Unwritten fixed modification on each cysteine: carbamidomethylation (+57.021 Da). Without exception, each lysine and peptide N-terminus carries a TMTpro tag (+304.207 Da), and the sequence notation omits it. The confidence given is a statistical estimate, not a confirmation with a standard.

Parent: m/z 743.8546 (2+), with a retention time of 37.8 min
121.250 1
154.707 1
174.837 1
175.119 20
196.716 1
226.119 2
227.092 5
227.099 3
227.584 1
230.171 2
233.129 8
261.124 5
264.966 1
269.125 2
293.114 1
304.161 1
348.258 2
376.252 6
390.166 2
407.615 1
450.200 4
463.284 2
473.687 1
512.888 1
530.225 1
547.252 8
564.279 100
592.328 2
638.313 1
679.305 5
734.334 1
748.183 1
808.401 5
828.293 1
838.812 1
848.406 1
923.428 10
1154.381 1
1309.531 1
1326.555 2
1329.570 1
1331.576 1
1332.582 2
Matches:
1) ASETDDPYER (confidence 99%)
Elemental formula: C56[13C]7H96N14[15N]2O25
Precursor error: +2.6 ppm
Cleavages seen: 7 of 9
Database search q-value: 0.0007
Taxon: Rattus norvegicus
Neutral mass: 1485.695 Da
Labelled peaks: [(175.119, "y1"), (304.161, "y2"), (564.279, "y4"), (679.305, "y5"), (376.252, "b1"), (463.284, "b2"), (592.328, "b3"), (808.401, "b5"), (923.428, "b6"), (450.200, "y3-17"), (547.252, "y4-17"), (348.258, "a1"), (233.129, "internal PY-28"), (261.124, "internal PY"), (293.114, "internal YE"), (390.166, "internal PYE")]

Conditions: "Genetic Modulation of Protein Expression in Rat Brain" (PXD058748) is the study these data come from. Species of origin: Rattus norvegicus. Recorded for this sample: material: whole brain. Proteins were proteolysed with trypsin. How were the spectra acquired? On Orbitrap Fusion, using HCD.